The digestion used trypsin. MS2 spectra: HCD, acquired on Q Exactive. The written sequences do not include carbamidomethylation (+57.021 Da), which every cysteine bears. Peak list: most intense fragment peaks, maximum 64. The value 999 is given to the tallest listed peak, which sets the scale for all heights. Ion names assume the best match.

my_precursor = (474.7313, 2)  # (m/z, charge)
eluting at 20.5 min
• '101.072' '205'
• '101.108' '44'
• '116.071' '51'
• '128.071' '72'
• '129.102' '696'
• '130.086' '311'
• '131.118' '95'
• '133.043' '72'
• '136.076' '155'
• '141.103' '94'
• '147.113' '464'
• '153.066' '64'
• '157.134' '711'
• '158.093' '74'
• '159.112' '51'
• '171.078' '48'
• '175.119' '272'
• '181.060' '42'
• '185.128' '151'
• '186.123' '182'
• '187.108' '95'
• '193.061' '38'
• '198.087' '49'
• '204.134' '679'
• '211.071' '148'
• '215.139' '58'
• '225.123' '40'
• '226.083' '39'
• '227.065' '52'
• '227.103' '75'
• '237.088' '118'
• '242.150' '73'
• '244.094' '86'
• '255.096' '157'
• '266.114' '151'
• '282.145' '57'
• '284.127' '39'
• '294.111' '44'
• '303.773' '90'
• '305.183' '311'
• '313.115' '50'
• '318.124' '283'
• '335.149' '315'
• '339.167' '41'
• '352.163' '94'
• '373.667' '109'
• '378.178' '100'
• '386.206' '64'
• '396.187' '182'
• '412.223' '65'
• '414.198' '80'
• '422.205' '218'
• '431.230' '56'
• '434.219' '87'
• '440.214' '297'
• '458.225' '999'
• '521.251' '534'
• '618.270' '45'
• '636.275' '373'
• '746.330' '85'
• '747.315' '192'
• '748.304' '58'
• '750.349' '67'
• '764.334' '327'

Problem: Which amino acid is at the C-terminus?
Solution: It is arginine (R).

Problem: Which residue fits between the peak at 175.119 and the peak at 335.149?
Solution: gap=160.030; residue=cysteine (C) with carbamidomethylation; residue mass=160.031

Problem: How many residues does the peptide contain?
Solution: Residue count: 8.

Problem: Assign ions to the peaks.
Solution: 175.119 y1 +R | 335.149 y2 +C | 434.219 y3 +V | 521.251 y4 +S | 636.275 y5 +D | 764.334 y6 +Q | 185.128 b2 +AL | 158.093 y1-NH3 | 318.124 y2-NH3 | 618.270 y5-H2O | 746.330 y6-H2O | 747.315 y6-NH3 | 373.667 y6-H2O²⁺ | 157.134 a2 | 101.072 immonium Q | 133.043 immonium C(cam)

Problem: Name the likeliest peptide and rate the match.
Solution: ALQDSVCR
ID confidence: 0.99

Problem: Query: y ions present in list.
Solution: y1, y2, y3, y4, y5 and y6.

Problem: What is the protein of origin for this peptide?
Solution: BcDNA.GH08860 (Tps1, Q9Y119), residues 628 to 635.

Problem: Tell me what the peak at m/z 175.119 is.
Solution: What appears at m/z 175.119 is y1, namely the last residue (R), charge 1+.